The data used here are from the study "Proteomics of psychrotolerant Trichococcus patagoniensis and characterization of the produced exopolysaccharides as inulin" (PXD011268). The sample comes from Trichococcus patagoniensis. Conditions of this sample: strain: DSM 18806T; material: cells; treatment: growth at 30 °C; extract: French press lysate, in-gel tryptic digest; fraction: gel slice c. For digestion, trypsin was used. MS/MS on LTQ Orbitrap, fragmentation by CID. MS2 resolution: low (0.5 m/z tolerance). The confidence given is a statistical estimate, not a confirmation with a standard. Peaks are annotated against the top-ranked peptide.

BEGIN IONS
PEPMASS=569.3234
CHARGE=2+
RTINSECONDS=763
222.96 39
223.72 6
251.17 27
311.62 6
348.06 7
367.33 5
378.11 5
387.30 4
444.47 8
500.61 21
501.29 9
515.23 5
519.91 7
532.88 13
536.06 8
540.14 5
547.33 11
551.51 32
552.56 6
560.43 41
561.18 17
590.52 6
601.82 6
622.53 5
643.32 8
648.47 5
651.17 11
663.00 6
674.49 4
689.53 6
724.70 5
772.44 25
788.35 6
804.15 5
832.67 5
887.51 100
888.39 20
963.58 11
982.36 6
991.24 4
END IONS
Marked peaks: 251.17 [b2], 348.06 [b3-18], 387.30 [y3], 444.47 [y7^2], 501.29 [y8^2], 515.23 [y4], 560.43 [precursor-18^2], 561.18 [precursor-17^2], 643.32 [y5], 772.44 [y6], 887.51 [y7], 888.39 [y7 M+1], 963.58 [b8]
ID: HIDEQKVLR, very high
PTMs: none; Formula: C49H84N16O15; Calculated monoisotopic mass: 1136.6302 Da; Precursor error: +1.8 ppm; Matched intensity: 53%; Cleavages seen: 7 of 8; Protein: Bifunctional protein FolD (folD, A0A2T5IKH1); Position in protein: 103-111; Taxon: Trichococcus patagoniensis; Stretches of unproven order: V7-L8